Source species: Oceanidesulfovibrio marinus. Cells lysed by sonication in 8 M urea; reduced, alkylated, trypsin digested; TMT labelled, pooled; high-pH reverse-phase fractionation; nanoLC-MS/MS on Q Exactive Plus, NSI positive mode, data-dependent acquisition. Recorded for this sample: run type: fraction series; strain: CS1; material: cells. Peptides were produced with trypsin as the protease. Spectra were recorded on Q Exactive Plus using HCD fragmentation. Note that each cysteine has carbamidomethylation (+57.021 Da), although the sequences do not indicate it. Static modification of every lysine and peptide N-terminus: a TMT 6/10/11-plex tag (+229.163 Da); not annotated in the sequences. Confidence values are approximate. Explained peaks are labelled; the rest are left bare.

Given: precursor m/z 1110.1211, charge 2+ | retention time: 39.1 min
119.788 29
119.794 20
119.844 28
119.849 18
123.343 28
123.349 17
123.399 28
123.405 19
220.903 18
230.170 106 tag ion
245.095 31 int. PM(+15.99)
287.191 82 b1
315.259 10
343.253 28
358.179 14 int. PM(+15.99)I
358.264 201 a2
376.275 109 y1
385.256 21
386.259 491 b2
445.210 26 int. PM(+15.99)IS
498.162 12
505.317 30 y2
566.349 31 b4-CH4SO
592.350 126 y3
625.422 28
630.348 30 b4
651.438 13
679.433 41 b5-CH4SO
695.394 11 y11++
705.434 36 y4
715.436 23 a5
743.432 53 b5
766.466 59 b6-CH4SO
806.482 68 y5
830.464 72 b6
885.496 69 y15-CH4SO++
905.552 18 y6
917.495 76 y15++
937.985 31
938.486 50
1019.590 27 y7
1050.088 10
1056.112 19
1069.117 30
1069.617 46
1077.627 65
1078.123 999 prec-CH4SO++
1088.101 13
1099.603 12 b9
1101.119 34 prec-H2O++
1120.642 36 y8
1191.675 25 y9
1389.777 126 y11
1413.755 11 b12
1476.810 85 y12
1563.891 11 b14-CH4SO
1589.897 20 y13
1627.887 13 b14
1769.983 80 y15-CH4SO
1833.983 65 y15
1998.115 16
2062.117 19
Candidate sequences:
- GVPM(+15.99)ISPTATNVTISEK, secure, 99%
Modifications: oxidation on M4
Elemental formula: C91[13C]8H169N21[15N]2O31S
Calculated mass: 2218.2285 Da
Error: -0.4 ppm
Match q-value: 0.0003
Precursor neutral mass: 2218.228 Da
Order not fixed by the main ion series: P3-M4, P7-T8